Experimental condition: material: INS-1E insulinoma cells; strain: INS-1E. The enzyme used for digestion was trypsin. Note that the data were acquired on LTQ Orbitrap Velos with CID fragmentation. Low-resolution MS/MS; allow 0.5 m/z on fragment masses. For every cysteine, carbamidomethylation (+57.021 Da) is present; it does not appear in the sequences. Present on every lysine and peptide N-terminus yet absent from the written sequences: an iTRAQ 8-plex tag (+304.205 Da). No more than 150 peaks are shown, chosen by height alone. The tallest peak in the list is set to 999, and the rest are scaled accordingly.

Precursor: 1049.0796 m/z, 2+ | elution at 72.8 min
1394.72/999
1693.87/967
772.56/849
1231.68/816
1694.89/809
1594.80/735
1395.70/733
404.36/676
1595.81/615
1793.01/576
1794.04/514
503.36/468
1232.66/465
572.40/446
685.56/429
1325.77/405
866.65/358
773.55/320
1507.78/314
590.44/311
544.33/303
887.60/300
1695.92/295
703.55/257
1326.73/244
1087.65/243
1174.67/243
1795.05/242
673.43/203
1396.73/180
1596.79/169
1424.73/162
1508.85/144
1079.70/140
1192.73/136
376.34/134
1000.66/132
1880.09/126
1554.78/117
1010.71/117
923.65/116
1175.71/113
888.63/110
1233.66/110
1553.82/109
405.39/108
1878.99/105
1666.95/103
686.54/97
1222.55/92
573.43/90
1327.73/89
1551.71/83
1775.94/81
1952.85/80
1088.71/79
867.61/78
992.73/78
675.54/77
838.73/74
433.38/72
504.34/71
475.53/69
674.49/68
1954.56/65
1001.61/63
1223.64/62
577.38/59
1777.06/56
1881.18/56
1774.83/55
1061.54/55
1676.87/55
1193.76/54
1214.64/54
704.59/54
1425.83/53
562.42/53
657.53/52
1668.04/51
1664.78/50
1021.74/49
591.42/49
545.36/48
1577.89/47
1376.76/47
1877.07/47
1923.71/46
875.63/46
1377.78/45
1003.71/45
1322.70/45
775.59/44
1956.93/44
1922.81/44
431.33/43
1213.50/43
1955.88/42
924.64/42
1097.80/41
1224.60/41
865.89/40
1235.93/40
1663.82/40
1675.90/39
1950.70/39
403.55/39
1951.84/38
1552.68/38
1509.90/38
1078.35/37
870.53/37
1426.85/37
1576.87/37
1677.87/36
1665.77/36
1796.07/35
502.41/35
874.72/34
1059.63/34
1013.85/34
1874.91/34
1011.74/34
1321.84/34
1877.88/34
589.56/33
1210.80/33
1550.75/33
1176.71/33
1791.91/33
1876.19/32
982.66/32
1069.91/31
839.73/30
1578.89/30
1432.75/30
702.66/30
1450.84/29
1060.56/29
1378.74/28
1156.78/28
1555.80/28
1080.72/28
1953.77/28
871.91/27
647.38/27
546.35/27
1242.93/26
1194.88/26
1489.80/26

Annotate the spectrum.
y(3) +QQR = 431.33, y(4) +L = 544.33, y(5) +E = 673.43, y(6) +V = 772.56, y(7) +D = 887.60, y(8) +I = 1000.66, y(9) +S = 1087.65, y(10) +S = 1174.67, y(11) +G = 1231.68, y(12) +Y = 1394.72, y(13) +I = 1507.78, y(14) +S = 1594.80, y(15) +V = 1693.87, b(1) +V = 404.36, b(2) +V = 503.36, b(3) +S = 590.44, b(4) +I = 703.55, b(5) +Y = 866.65, b(6) +G = 923.65, b(7) +S = 1010.71, b(8) +S = 1097.80, b(9) +I = 1210.80, b(10) +D = 1325.77, b(11) +V = 1424.73, b(12) +E = 1553.82, b(13) +L = 1666.95, b(14) +Q = 1795.05, y(7)-NH3 = 870.53, y(11)-NH3 = 1214.64, y(12)-H2O = 1376.76, y(13)-H2O = 1489.80, y(14)-H2O = 1576.87, y(14)-NH3 = 1577.89, y(15)-H2O = 1675.90, y(15)-NH3 = 1676.87, b(3)-H2O = 572.40, b(4)-H2O = 685.56, b(8)-H2O = 1079.70, b(9)-H2O = 1192.73, a(1) = 376.34, a(3) = 562.42, a(4) = 675.54, b(1) iso1 = 405.39, b(2) iso1 = 504.34, y(4) iso1 = 545.36, b(3)-H2O iso1 = 573.43, b(3) iso1 = 591.42, y(5) iso1 = 674.49, b(4)-H2O iso1 = 686.54, b(4) iso1 = 704.59, y(6) iso1 = 773.55, b(5) iso1 = 867.61, y(7) iso1 = 888.63, b(6) iso1 = 924.64, y(8) iso1 = 1001.61, b(7) iso1 = 1011.74, b(8)-H2O iso1 = 1080.72, y(9) iso1 = 1088.71, y(10) iso1 = 1175.71, b(9)-H2O iso1 = 1193.76, y(11) iso1 = 1232.66, b(10) iso1 = 1326.73, y(12) iso1 = 1395.70, b(11) iso1 = 1425.83, y(13) iso1 = 1508.85, b(12) iso1 = 1554.78, y(14)-NH3 iso1 = 1578.89, y(14) iso1 = 1595.81, b(13) iso1 = 1668.04, y(15)-NH3 iso1 = 1677.87, y(15) iso1 = 1694.89, b(14) iso1 = 1796.07

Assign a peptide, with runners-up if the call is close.
VVSIYGSSIDVELQQR
Reliability: 99%

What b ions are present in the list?
b1, b2, b3, b4, b5, b6, b7, b8, b9, b10, b11, b12, b13 and b14.

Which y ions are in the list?
y3, y4, y5, y6, y7, y8, y9, y10, y11, y12, y13, y14 and y15.

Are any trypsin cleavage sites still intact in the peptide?
No.

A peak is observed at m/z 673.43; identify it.
For m/z 673.43, the assignment is y(5): the last 5 residues (ELQQR), charge 1+.